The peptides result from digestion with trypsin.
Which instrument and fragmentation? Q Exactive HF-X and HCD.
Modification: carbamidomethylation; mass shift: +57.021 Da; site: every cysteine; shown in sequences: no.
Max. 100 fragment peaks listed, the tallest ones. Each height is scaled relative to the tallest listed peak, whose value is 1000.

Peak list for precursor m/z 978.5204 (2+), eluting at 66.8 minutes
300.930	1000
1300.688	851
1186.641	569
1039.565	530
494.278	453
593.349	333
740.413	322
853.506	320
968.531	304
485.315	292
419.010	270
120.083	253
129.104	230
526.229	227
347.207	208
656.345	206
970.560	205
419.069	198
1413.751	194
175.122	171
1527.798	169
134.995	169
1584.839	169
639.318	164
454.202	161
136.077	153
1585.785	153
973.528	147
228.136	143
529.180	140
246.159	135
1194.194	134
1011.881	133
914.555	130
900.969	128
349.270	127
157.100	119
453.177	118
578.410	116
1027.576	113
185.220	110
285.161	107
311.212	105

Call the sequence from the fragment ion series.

Since the precursor at m/z 978.5204 has charge 2+, its neutral mass is 1955.026 Da.

We read the y series from the C-terminus, starting from water plus a proton (19.018):
y1 175.122: +156.104 = R
y2 246.159: +71.037 = A
y3 347.207: +101.048 = T
y4 494.278: +147.071 = F
y5 593.349: +99.071 = V
y6 740.413: +147.064 = F
y7 853.506: +113.093 = L/I
y8 968.531: +115.025 = D
y9 1039.565: +71.034 = A
y10 1186.641: +147.076 = F
y11 1300.688: +114.047 = N
y13 1527.798: +227.110 = possibly L/I + N, or Q + V
y14 1584.839: +57.041 = G
From the end of the y ladder to the whole peptide (MH+): 371.19 = a gap (residues unknown)

b series, read from the N-terminus, starting from a proton (1.007):
b(n) 157.100: +156.093 = possibly R, or G + V
b(n) 228.136: +71.036 = A
b(n) 285.161: +57.025 = G
b(n) 656.345: +371.184 = a gap (residues unknown)

Given the precursor mass, the b ion at 285.161 and the y ion at 1584.839 break bonds that are 87.04 apart: S

That gives (156.093 Da)AGSG(227.110 Da)NFADLFVFTAR; these steps do not settle the rest. Leu and Ile weigh the same, so both are written L.

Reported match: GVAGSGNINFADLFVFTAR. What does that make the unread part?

The gap of 156.093 is GV, calculated 156.090.
The gap of 227.110 is NI, calculated 227.127.
Total: 1954.990 Da calculated, 1955.026 Da from the precursor.

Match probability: 99%
Explained peaks:
immonium F 120.08
a2 129.10
b2 157.10
y1 175.12
b3 228.14
y2 246.16
b4 285.16
y3 347.21
y4 494.28
b7-NH3 526.23
y5 593.35
b8-NH3 639.32
b8 656.35
y6 740.41
y7 853.51
y8 968.53
y9 1039.57
y10 1186.64
y11 1300.69
y12 1413.75
y13 1527.80
y14 1584.84